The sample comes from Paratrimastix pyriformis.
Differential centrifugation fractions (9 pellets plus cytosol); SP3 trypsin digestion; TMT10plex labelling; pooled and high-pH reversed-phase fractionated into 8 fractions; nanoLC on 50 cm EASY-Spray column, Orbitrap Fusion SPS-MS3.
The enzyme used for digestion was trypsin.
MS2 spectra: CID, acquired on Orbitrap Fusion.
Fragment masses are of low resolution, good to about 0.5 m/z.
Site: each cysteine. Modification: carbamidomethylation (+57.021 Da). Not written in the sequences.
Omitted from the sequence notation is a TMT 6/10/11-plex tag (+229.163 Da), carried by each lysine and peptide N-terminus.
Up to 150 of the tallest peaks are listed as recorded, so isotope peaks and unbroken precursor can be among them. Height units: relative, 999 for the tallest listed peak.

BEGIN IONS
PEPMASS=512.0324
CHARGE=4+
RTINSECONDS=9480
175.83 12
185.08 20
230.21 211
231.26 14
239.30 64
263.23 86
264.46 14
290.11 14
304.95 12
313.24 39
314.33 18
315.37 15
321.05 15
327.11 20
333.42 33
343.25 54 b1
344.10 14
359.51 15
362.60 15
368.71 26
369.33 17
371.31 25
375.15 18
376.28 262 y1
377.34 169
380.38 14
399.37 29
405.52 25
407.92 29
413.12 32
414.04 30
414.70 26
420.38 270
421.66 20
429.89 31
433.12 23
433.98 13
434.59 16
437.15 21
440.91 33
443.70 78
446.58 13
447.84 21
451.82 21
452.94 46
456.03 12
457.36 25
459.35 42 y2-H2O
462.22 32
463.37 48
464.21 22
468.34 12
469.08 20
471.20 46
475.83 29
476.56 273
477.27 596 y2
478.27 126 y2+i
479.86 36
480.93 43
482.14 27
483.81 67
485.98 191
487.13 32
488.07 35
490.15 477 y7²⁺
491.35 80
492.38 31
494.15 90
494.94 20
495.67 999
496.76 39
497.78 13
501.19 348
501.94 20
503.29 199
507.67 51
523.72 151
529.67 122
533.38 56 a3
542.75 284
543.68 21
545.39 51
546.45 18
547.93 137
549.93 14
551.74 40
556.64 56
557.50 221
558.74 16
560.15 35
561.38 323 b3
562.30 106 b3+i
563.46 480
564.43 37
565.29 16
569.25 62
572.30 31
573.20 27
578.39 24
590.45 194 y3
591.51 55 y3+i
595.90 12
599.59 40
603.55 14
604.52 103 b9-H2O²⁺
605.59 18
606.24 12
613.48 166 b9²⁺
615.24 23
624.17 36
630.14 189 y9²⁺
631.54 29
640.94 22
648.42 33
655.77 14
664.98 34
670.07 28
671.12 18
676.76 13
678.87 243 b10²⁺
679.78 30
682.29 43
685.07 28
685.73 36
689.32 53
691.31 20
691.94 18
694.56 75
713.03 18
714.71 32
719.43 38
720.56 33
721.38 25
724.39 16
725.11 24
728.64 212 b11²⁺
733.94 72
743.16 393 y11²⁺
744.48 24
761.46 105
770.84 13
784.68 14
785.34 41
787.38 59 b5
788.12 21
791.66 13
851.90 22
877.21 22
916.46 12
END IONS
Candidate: LFAPEELSAMVLTK + a calcium ion in place of two protons (+37.947 Da) (site open) 0.90
Species: Paratrimastix pyriformis
Precursor neutral mass: 2044.100 Da